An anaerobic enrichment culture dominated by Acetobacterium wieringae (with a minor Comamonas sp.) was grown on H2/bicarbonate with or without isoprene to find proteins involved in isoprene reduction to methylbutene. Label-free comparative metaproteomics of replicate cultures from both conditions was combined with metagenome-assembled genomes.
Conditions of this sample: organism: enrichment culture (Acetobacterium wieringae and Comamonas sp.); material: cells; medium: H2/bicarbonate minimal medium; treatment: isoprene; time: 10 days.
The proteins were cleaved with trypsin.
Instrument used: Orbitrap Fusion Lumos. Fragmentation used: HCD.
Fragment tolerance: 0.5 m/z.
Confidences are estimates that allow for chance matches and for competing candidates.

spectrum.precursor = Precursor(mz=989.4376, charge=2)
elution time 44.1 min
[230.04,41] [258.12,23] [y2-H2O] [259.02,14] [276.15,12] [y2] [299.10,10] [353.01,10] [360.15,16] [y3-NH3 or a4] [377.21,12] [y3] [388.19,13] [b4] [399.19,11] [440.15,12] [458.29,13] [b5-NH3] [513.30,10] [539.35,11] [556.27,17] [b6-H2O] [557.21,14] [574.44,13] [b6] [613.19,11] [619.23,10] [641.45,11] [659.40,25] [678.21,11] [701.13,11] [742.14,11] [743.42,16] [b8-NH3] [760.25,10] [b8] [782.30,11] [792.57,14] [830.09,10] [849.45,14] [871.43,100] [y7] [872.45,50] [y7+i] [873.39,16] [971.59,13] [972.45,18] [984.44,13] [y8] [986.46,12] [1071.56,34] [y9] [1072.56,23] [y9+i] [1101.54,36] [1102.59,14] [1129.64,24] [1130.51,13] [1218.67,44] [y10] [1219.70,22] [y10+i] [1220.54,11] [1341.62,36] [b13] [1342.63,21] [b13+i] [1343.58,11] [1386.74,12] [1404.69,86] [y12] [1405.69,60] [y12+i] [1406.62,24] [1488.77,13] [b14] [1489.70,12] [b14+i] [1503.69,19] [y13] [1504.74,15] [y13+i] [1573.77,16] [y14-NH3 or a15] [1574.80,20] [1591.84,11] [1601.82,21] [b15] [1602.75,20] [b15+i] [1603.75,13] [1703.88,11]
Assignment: SANDSVGEFSIPDFLTQE with a sodium ion in place of a proton (+21.982 Da) (unlocalised) [90%]
Precursor neutral mass: 1976.861 Da